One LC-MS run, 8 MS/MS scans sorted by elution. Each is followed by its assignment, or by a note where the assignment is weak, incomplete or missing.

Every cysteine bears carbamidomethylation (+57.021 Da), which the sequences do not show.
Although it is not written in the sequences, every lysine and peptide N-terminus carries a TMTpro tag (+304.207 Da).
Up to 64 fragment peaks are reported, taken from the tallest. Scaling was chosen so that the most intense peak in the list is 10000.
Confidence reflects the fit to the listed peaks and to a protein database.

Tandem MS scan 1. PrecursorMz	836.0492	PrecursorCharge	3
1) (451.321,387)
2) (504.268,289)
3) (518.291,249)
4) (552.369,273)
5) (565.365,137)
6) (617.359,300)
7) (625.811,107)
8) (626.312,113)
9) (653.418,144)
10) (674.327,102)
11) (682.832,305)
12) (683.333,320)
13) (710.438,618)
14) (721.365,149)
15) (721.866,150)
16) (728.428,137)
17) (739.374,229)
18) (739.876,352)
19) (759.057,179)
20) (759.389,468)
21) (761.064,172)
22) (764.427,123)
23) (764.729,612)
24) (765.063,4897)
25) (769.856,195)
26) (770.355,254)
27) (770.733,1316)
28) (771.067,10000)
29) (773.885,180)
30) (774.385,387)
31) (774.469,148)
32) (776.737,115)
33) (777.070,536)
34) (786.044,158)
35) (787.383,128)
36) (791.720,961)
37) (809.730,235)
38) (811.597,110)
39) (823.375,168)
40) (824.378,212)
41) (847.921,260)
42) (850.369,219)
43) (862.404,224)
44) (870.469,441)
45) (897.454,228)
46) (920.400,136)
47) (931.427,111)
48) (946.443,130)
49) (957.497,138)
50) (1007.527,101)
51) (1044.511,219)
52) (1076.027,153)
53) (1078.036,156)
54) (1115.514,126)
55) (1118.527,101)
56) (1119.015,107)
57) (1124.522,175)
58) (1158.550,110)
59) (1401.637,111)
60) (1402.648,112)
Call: GSS(ph)VFS(ph)INNEHCGTTK, probability 50% or GS(ph)SVFS(ph)INNEHCGTTK, probability 45%
Positional isomers that this scan does not fully resolve.
Labelled peaks, taking the likeliest candidate: 710.438 = y4, 870.469 = y5, 451.321 = y1, 739.876 = y10^2+ 13C, 683.333 = y9^2+ 13C, 682.832 = y9^2+, 617.359 = b4-H3PO4, 504.268 = y6^2+, 552.369 = y2, 770.355 = b11-H3PO4^2+ 13C, 518.291 = b3-H3PO4, 739.374 = y10^2+, 862.404 = b5, 1044.511 = b7-H3PO4, 769.856 = b11-H3PO4^2+, 773.885 = y11-H3PO4^2+, 653.418 = y3, 764.427 = b5-H3PO4, 626.312 = y8^2+ 13C, 1402.648 = b10-H3PO4 13C, 1401.637 = b10-H3PO4, 931.427 = b6-H3PO4, 1158.550 = b8-H3PO4, 625.811 = y8^2+, 1007.527 = y6

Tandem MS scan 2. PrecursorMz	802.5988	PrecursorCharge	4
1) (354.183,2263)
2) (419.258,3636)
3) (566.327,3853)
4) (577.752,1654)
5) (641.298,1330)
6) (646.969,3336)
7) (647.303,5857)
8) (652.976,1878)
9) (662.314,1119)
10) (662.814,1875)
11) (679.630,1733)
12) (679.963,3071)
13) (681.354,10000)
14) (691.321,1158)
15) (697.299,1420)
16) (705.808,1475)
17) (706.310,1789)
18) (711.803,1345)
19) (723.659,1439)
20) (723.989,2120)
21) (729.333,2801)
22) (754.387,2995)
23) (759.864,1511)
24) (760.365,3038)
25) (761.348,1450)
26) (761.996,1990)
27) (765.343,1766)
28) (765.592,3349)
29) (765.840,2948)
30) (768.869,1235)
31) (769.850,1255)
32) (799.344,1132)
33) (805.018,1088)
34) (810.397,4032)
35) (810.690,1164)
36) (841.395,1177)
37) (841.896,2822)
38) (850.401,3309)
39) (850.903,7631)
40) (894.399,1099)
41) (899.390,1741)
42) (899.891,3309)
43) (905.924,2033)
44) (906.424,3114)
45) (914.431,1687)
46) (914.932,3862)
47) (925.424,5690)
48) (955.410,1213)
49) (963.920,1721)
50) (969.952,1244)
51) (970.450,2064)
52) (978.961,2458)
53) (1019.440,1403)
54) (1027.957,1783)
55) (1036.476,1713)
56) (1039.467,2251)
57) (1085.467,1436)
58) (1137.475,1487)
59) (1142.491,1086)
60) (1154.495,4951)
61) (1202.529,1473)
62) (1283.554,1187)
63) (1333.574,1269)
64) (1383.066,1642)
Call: NFDEDNDQQYNVS(ph)FERDFDNRR, probability 99%
Mods: phosphorylation on S13; Calculated monoisotopic mass: 3206.3652 Da; Share of listed intensity explained: 33%; Bond coverage: 9 of 21
Labelled peaks: 681.354 = b3, 925.424 = b5, 1154.495 = b7, 810.397 = b4, 566.327 = b2, 419.258 = b1, 850.401 = y13-H3PO4^2+, 899.891 = y13^2+ 13C, 354.183 = y5^2+, 1039.467 = b6, 899.390 = y13^2+, 914.431 = y14-H3PO4^2+, 1137.475 = b7-NH3, 768.869 = y12-H3PO4^2+, 662.314 = y10-H3PO4^2+

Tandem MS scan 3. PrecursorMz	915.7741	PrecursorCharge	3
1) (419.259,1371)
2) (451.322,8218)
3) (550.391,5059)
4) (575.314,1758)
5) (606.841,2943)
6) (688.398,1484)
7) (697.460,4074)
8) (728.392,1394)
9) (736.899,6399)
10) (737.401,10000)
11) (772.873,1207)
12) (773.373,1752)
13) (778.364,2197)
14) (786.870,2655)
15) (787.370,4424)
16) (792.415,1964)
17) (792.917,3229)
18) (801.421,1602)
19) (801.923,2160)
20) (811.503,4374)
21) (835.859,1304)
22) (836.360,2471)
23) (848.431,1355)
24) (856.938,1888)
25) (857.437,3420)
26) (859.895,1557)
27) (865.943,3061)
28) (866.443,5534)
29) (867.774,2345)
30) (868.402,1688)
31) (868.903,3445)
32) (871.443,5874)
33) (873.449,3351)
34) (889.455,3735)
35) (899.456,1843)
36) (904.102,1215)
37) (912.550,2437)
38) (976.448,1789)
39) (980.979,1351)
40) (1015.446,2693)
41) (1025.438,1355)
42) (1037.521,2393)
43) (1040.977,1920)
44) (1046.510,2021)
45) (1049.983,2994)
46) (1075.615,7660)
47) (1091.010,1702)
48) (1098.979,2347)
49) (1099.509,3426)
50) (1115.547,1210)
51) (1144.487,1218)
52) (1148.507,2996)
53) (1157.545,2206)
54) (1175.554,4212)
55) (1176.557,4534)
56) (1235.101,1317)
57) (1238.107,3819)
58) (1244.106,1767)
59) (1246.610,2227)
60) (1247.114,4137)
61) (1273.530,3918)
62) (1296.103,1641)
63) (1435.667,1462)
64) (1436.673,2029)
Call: NSS(ph)INDEEPYHYTNFVK, probability 60% or NS(ph)SINDEEPYHYTNFVK, probability 40%
Positional isomers that this scan does not fully resolve.
Labelled peaks, taking the likeliest candidate: 737.401 = y9^2+ 13C, 451.322 = y1, 1075.615 = y6, 736.899 = y9^2+, 866.443 = y11^2+ 13C, 550.391 = y2, 1176.557 = b8-H3PO4 13C, 787.370 = b11-H3PO4^2+ 13C, 811.503 = y4, 1175.554 = b8-H3PO4, 697.460 = y3, 1273.530 = b8, 868.903 = b12-H3PO4^2+ 13C, 857.437 = y11-NH3^2+, 792.917 = y10-H2O^2+ 13C, 865.943 = y11^2+, 606.841 = y7^2+, 1015.446 = b6, 786.870 = b11-H3PO4^2+, 836.360 = b11^2+ 13C, 912.550 = y5, 801.923 = y10^2+ 13C, 1436.673 = b10-H3PO4 13C, 1046.510 = b7-H3PO4, 792.415 = y10-H2O^2+, 856.938 = y11-H2O^2+, 575.314 = b3-H3PO4, 868.402 = b12-H3PO4^2+, 801.421 = y10^2+, 688.398 = b4-H3PO4, 1435.667 = b10-H3PO4, 728.392 = y9-NH3^2+, 419.259 = b1, 835.859 = b11^2+, 1144.487 = b7

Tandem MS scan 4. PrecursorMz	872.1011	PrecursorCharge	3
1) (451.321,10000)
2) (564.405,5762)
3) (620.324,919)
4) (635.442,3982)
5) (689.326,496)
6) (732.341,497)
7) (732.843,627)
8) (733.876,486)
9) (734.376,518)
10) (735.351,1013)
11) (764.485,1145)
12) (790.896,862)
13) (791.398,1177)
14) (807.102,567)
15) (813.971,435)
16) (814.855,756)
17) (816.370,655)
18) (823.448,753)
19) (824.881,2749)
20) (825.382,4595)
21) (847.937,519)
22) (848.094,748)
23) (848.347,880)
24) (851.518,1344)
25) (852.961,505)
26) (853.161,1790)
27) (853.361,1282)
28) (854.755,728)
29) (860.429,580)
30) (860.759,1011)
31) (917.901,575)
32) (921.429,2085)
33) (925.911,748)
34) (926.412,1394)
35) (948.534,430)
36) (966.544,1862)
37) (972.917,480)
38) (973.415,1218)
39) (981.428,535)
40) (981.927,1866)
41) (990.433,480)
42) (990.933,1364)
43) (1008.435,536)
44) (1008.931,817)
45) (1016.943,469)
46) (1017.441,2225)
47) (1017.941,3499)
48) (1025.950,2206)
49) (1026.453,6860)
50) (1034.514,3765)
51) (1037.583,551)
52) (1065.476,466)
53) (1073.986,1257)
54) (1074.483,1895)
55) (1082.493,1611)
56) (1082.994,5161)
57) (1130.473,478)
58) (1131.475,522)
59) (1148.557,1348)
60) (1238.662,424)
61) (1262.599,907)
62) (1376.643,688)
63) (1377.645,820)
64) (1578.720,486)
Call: DAEDWLNNNSNADSEALK, probability 99%
Mods: only the fixed ones; Calculated monoisotopic mass: 2613.2804 Da; Share of listed intensity explained: 41%; Bond coverage: 14 of 17
Labelled peaks: 451.321 = y1, 564.405 = y2, 635.442 = y3, 1034.514 = b6, 921.429 = b5, 966.544 = y6, 1148.557 = b7, 851.518 = y5, 791.398 = y12^2+ 13C, 764.485 = y4, 735.351 = b4, 620.324 = b3, 1262.599 = b8, 790.896 = y12^2+, 1377.645 = b9 13C, 1376.643 = b9, 1037.583 = y7, 734.376 = y11^2+ 13C, 733.876 = y11^2+, 948.534 = y6-H2O, 1238.662 = y9

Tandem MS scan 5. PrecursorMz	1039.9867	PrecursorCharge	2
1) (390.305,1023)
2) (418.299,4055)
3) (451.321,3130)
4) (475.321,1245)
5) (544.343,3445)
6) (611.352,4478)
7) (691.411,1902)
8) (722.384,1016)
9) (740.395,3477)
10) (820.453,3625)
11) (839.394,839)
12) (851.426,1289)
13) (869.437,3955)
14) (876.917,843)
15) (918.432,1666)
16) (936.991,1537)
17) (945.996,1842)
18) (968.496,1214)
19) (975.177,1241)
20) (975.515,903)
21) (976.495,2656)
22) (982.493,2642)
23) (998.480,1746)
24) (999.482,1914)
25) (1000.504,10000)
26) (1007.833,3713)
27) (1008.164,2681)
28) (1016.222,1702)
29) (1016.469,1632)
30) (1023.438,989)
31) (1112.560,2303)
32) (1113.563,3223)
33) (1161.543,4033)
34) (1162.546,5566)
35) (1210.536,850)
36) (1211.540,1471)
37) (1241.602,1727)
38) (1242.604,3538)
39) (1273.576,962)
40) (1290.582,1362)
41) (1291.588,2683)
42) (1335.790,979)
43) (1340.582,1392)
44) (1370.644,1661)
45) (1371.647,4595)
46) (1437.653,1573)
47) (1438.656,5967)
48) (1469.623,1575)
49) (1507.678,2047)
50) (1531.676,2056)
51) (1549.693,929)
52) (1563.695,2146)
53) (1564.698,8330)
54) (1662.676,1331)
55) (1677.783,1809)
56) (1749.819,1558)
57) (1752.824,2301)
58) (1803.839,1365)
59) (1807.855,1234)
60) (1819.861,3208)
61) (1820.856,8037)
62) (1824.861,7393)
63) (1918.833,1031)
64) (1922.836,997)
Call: LGS(ph)FEYEEECK, probability 99%
Mods: phosphorylation on S3; Calculated monoisotopic mass: 2077.9565 Da; Share of listed intensity explained: 36%; Bond coverage: 10 of 10
Labelled peaks: 1162.546 = y6 13C, 611.352 = y2, 418.299 = b1, 1161.543 = y6, 869.437 = y4, 820.453 = b5-H3PO4, 740.395 = y3, 544.343 = b3-H3PO4, 451.321 = y1, 1112.560 = b7-H3PO4, 1563.695 = y10-H3PO4, 999.482 = y5 13C, 691.411 = b4-H3PO4, 998.480 = y5, 1241.602 = b8-H3PO4, 918.432 = b5, 1370.644 = b9-H3PO4, 1437.653 = y8, 1290.582 = y7, 851.426 = y4-H2O, 475.321 = b2, 390.305 = a1, 722.384 = y3-H2O, 1210.536 = b7

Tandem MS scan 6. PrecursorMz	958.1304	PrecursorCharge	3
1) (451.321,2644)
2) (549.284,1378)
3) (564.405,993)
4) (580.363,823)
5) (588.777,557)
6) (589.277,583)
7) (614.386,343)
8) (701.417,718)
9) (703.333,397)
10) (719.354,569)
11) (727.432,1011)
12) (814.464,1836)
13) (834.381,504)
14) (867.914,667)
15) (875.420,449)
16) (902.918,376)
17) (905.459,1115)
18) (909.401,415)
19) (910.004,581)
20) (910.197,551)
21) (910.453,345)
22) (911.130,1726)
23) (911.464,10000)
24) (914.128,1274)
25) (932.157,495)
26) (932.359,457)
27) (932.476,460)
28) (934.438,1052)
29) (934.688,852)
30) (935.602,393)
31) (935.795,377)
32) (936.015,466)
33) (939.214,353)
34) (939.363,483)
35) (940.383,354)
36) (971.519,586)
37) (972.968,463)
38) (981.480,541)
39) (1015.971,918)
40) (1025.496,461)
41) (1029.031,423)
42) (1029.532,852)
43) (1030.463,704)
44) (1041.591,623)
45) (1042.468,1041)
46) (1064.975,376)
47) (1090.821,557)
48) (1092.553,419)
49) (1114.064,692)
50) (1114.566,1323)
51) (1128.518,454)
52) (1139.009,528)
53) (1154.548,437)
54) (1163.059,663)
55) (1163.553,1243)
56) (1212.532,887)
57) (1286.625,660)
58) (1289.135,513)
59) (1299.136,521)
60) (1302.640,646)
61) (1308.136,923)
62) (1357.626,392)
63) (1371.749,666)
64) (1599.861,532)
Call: EDTS(ph)DRADEVSLENLSFEK, probability 65% or EDT(ph)SDRADEVSLENLSFEK, probability 30%
Positional isomers that this scan does not fully resolve.
Labelled peaks, taking the likeliest candidate: 451.321 = y1, 814.464 = y4, 549.284 = b2, 727.432 = y3, 580.363 = y2, 1041.591 = y6, 589.277 = b8-H3PO4^2+ 13C, 719.354 = b4-H3PO4, 588.777 = b8-H3PO4^2+, 834.381 = b5-H3PO4, 932.359 = b5, 1064.975 = b16-NH3^2+

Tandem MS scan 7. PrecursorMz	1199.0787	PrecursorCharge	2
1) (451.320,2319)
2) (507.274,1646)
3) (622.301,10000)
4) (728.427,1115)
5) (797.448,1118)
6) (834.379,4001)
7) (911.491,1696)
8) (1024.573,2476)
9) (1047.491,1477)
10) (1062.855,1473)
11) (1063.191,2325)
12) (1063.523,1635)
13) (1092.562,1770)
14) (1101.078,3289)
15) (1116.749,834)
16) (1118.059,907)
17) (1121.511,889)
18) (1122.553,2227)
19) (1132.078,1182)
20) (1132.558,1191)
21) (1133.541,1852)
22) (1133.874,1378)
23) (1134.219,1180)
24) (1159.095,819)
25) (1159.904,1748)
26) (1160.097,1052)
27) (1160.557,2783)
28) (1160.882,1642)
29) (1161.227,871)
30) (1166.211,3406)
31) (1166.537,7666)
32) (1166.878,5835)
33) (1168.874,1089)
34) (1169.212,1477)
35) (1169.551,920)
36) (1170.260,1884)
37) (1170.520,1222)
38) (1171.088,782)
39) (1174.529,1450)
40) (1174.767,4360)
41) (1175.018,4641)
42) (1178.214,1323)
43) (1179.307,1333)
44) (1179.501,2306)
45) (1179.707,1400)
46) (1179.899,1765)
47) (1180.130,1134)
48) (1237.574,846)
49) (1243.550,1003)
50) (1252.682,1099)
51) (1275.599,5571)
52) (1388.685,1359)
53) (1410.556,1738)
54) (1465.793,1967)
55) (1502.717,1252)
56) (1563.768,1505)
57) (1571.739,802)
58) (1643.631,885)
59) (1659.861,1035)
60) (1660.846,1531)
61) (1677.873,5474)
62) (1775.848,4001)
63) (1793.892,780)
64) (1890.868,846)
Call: SDDPDNVLDLNS(ph)YNK, probability 99%
Mods: phosphorylation on S12; Calculated monoisotopic mass: 2396.1394 Da; Share of listed intensity explained: 42%; Bond coverage: 10 of 14
Labelled peaks: 622.301 = b3, 1275.599 = b9, 1677.873 = y12-H3PO4, 834.379 = b5, 1775.848 = y12, 1160.557 = b8, 1024.573 = y6-H3PO4, 451.320 = y1, 1122.553 = y6, 1465.793 = y10-H3PO4, 911.491 = y5-H3PO4, 507.274 = b2, 1563.768 = y10, 1047.491 = b7, 1388.685 = b10, 1502.717 = b11, 797.448 = y4-H3PO4, 728.427 = y3, 1252.682 = y8-H3PO4, 1237.574 = y7, 1890.868 = y13, 1571.739 = b12-H3PO4

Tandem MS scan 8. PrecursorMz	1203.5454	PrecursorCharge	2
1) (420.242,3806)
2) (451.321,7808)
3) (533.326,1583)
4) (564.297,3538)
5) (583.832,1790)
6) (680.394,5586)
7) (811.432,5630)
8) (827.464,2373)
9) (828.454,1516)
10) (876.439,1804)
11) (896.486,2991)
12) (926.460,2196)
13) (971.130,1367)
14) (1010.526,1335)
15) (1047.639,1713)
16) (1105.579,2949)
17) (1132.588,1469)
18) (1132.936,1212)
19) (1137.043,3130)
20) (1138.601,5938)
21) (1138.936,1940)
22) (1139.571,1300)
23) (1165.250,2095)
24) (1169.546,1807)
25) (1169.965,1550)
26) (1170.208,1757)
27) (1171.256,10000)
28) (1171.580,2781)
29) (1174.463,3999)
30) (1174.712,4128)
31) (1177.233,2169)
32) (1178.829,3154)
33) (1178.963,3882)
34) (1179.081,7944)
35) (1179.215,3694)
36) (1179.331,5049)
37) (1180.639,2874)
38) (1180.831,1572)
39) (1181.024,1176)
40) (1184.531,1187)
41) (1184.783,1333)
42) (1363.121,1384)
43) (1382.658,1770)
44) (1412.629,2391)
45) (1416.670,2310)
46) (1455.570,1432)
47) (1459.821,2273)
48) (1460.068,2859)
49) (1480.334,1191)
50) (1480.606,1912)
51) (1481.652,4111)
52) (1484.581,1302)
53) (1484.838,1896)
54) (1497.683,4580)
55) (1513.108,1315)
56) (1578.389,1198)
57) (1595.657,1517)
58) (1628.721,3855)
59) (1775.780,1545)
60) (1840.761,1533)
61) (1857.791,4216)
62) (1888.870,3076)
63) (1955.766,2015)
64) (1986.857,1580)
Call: DLFFS(ph)NENEDMNDK, probability 99%
Mods: phosphorylation on S5; Calculated monoisotopic mass: 2405.0744 Da; Share of listed intensity explained: 39%; Bond coverage: 10 of 13
Labelled peaks: 451.321 = y1, 811.432 = y4, 680.394 = b3, 1497.683 = b10-H3PO4, 1857.791 = b13-H3PO4, 1481.652 = y10-H3PO4, 1628.721 = b11-H3PO4, 420.242 = b1, 1888.870 = y13-H3PO4, 896.486 = b5-H3PO4, 1412.629 = y9, 827.464 = b4, 926.460 = y5, 1955.766 = b13, 1169.546 = y7, 1382.658 = b9-H3PO4, 533.326 = b2, 1986.857 = y13, 1775.780 = y12-H3PO4, 1840.761 = b12, 1595.657 = b10, 1010.526 = b6-H3PO4, 1139.571 = b7-H3PO4

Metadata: Organism(s): Plasmodium falciparum 3D7. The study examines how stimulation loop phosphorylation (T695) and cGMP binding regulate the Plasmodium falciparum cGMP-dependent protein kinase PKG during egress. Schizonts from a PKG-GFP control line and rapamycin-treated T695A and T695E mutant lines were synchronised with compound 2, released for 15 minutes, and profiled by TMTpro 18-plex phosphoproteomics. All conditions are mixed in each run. The sample: strain: 3D7; material: schizonts; treatment: compound 2 for 2 h then washout for 15 min; extract: phosphopeptides (SMOAC TiO2 and Fe-NTA), high pH reversed-phase fraction; tmt mix: PKG-GFP control, pkg T695A and pkg T695E lines (rapamycin treated), 3 biological x 2 technical replicates; fraction: 4. The digest was prepared with trypsin. Instrument and fragmentation method: Orbitrap Eclipse, CID.